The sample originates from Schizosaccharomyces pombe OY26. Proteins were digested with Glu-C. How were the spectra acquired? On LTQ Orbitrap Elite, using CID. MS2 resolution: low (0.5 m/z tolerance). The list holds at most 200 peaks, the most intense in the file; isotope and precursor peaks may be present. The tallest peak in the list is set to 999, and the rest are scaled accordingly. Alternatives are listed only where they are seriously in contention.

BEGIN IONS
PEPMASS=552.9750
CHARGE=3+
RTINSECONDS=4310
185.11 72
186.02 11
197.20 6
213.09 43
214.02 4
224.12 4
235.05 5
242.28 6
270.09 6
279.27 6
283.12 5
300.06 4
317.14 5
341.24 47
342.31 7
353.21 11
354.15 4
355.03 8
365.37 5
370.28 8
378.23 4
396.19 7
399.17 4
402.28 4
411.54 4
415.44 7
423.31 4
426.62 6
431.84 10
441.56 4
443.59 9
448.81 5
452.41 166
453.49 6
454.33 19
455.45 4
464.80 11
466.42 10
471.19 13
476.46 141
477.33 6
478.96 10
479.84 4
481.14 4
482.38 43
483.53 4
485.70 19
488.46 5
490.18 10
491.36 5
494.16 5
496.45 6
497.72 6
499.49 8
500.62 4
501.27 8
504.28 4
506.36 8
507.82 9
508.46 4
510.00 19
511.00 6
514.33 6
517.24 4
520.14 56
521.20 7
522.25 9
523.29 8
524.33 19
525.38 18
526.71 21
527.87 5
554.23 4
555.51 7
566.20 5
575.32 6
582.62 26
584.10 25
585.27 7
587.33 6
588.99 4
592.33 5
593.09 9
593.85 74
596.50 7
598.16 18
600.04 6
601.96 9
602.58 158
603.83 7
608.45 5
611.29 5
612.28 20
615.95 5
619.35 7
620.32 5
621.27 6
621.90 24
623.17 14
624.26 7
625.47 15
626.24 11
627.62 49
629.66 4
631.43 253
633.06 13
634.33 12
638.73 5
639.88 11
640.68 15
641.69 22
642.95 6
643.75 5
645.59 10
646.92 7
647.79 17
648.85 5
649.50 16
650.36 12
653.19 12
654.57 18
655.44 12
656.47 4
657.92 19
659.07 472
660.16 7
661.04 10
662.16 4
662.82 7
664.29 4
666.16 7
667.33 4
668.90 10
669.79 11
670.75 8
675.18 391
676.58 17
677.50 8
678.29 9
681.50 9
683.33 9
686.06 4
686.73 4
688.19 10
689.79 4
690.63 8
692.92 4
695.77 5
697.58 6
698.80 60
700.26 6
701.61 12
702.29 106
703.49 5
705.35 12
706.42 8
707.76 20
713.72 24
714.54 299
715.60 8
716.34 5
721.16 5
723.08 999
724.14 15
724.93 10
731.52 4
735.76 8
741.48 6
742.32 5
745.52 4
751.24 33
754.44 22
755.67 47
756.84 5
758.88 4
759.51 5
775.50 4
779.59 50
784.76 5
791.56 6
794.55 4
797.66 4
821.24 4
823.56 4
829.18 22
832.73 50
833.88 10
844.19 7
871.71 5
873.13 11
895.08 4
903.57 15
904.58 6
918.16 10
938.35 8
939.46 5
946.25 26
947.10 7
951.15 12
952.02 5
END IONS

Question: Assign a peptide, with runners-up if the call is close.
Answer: VIQLQGDQRIKVME - very strong, 99%

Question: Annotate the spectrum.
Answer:
a(2): 185.11
b(2): 213.09
b(3): 341.24
y(7) 2+: 452.41
y(12)-H2O 3+: 476.46
y(12) 3+: 482.38
y(10) 2+: 602.58
b(11)-H2O 2+: 631.43
y(11) 2+: 659.07
y(12) 2+: 723.08
b(7): 754.44
b(13) 2+: 755.67
y(13) 2+: 779.59